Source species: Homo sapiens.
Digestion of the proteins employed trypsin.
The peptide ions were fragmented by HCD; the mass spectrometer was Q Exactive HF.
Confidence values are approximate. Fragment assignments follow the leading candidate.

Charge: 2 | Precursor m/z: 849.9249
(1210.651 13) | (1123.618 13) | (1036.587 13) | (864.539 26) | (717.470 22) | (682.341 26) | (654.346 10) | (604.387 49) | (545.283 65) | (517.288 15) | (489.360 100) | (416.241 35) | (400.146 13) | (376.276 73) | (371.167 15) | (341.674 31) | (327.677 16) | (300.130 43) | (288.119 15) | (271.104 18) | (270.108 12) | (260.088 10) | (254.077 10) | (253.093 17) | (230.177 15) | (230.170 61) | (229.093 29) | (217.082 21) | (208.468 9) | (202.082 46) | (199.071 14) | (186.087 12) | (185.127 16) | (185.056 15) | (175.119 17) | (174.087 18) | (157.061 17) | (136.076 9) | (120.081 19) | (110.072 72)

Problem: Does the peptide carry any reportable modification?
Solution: Yes, list a TMT 6/10/11-plex tag on K14.

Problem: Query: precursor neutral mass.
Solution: The expression (m/z − 1.00728) × 2 evaluates to 1697.835 Da.

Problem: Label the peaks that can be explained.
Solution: 120.081 immonium F; 174.087 a2; 185.056 b2-NH3; 199.071 int SE-H2O; 202.082 b2; 217.082 int SE; 230.170 tag ion; 260.088 int SGD; 270.108 int SEA-H2O; 271.104 b3-H2O; 288.119 int SEA; 376.276 y1; 400.146 b4-H2O; 489.360 y2; 604.387 y3; 717.470 y4; 864.539 y5; 1036.587 y7; 1123.618 y8; 1210.651 y9

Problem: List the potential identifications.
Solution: NSSEASSGDFLDLK[TMT6plex] [99%]